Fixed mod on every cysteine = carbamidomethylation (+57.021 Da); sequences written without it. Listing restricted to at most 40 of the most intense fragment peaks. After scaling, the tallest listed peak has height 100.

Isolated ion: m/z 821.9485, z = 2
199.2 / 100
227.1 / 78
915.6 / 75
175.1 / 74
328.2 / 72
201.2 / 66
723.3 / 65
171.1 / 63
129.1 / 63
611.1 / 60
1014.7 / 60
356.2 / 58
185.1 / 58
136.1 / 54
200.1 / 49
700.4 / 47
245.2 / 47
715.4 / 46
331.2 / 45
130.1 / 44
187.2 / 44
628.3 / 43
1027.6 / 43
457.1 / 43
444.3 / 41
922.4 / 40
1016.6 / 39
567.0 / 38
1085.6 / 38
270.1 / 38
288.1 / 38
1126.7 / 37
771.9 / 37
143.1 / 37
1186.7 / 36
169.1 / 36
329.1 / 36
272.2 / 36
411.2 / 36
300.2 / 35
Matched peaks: [(331.2, "y(3) +IAK"), (444.3, "y(4) +I"), (715.4, "y(7) +AAE"), (915.6, "y(9) +SI"), (1014.7, "y(10) +V"), (1085.6, "y(11) +A"), (1186.7, "y(12) +T"), (199.2, "b(2) +TP"), (328.2, "b(3) +E"), (457.1, "b(4) +E"), (129.1, "y(1)-H2O"), (171.1, "a(2)"), (300.2, "a(3)")]
Candidates:
- TPEETAVSIAAEIIAK, probability 0.99
Modifications: none
Bond coverage: 9 of 15
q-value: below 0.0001

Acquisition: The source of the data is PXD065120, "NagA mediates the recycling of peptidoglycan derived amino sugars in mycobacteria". Sample organism: Mycolicibacterium smegmatis. Conditions of this sample: material: whole cells; medium: Middlebrook 7H9; time: mid-exponential phase (OD600 0.8); genotype: nagA deletion mutant. Proteins were digested with trypsin. Run on Orbitrap Fusion. Expect fragment mass errors of up to 0.5 m/z.